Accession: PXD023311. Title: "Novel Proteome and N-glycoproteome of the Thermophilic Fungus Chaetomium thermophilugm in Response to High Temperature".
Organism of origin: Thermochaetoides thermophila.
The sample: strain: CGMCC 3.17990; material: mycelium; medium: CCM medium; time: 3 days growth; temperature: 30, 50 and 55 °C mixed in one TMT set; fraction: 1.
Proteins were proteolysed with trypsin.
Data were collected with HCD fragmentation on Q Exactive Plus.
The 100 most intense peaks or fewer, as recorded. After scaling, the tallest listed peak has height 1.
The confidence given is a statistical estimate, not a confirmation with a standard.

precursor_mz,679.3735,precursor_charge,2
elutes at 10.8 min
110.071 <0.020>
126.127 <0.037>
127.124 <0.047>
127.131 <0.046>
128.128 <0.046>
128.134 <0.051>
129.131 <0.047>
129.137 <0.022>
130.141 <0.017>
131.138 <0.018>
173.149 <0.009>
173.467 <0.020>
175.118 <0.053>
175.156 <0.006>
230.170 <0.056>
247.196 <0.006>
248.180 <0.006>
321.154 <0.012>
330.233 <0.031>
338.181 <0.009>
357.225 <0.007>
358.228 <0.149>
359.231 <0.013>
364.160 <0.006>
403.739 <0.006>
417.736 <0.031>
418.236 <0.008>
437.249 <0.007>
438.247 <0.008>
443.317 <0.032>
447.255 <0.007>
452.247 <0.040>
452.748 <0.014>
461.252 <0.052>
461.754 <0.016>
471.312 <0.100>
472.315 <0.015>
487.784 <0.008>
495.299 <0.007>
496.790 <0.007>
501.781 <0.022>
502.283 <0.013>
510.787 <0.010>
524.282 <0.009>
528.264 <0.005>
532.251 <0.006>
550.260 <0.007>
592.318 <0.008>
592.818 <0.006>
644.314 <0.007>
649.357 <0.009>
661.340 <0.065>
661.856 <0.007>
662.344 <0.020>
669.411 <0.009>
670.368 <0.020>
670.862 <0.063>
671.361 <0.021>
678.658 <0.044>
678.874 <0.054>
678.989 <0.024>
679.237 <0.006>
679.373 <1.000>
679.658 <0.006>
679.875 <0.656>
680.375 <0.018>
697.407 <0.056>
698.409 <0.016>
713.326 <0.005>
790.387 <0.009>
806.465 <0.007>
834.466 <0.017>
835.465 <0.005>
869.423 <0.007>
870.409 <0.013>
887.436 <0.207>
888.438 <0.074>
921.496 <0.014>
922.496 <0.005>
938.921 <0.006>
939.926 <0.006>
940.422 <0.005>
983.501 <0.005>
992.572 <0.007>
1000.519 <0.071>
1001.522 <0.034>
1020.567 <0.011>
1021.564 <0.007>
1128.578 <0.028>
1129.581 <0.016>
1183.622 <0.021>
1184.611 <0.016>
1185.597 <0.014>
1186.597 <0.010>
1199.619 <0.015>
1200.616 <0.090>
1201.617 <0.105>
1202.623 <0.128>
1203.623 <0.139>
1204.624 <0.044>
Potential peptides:
1) [TMT6plex]-QIPEHSVYR: very high
Modified residues: a TMT 6/10/11-plex tag on the N-terminus | Intensity explained: 80% | Bonds covered: 8 of 8 | Taxon: Chaetomium thermophilum | Observed mass: 1356.732 Da | Residues the ladder does not order: none
Fragment ions:
- 175.12: y1
- 338.18: y2
- 437.25: y3
- 524.28: y4
- 661.34: y5
- 790.39: y6
- 887.44: y7
- 1000.52: y8
- 358.23: b1
- 471.31: b2
- 697.41: b4
- 834.47: b5
- 417.74: b5++
- 921.50: b6
- 461.25: b6++
- 1020.57: b7
- 510.79: b7++
- 1183.62: b8
- 592.32: b8++
- 321.15: y2-NH3
- 644.31: y5-NH3
- 869.42: y7-H2O
- 870.41: y7-NH3
- 983.50: y8-NH3
- 452.25: b6-H2O++
- 501.78: b7-H2O++
- 330.23: a1
- 443.32: a2
- 669.41: a4
- 806.47: a5
- 992.57: a7
- 670.37: prec-H2O++
- 670.86: prec-NH3++
- 679.37: prec++
- 364.16: int PEH
- 550.26: int PEHSV
- 713.33: int PEHSVY
- 110.07: immonium H
- 230.17: cleaved tag
- 126.13: tag reporter
- 127.12: tag reporter
- 127.13: tag reporter
- 128.13: tag reporter
- 128.13: tag reporter
- 129.13: tag reporter
- 129.14: tag reporter
- 130.14: tag reporter
- 131.14: tag reporter
- 359.23: b1 iso1
- 418.24: b5++ iso1
- 452.75: b6-H2O++ iso1
- 461.75: b6++ iso1
- 472.32: b2 iso1
- 502.28: b7-H2O++ iso1
- 592.82: b8++ iso1
- 662.34: y5 iso1
- 671.36: prec-NH3++ iso1
- 679.88: prec++ iso1
- 680.38: prec++ iso2
- 698.41: b4 iso1
- 835.47: b5 iso1
- 888.44: y7 iso1
- 922.50: b6 iso1
- 1001.52: y8 iso1
- 1021.56: b7 iso1